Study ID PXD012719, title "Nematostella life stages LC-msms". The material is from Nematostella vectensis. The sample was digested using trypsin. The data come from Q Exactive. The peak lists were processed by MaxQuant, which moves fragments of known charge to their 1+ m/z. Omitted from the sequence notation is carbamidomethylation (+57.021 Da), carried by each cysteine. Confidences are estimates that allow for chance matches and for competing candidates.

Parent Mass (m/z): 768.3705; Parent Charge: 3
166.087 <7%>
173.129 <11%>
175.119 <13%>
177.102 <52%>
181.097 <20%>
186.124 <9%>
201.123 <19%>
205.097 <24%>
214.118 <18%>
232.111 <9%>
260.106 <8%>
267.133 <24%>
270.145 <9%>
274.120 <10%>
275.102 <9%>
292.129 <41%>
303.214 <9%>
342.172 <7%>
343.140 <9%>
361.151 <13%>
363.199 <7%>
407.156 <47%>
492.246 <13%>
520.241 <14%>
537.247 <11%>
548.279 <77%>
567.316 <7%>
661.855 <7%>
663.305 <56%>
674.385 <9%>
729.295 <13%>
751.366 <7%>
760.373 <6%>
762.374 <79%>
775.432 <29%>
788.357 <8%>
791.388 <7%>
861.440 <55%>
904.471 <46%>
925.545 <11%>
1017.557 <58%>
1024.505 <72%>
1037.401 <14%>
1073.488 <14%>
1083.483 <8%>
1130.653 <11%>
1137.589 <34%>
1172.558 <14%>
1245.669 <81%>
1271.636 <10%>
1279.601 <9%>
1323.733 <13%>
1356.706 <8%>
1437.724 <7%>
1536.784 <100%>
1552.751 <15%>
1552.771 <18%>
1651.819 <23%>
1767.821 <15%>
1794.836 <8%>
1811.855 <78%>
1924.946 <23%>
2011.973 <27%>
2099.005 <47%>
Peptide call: GFSSLCVDDGKIYVVDGQTSR [99%]
PTMs: only the fixed ones
Theoretical neutral mass: 2302.0900 Da
Explained intensity: 55%
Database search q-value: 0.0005
Species: Nematostella vectensis
Measured neutral mass: 2302.090 Da
Peaks accounted for:
mz,ion
173.129,int. SL-28
175.119,y1
177.102,a2
186.124,int. GK
201.123,int. SL
205.097,b2
232.111,int. CV-28
260.106,int. CV
274.120,b3-18
292.129,b3
361.151,b4-18
363.199,y3
492.246,b5
548.279,y5
661.855,y12(2+)
663.305,y6
762.374,y7
861.440,y8
1024.505,y9
1137.589,y10
1279.601,b12
1437.724,y13
1552.751,y14
1651.819,y15
1794.836,b17-18
1811.855,y16
1924.946,y17
2011.973,y18
2099.005,y19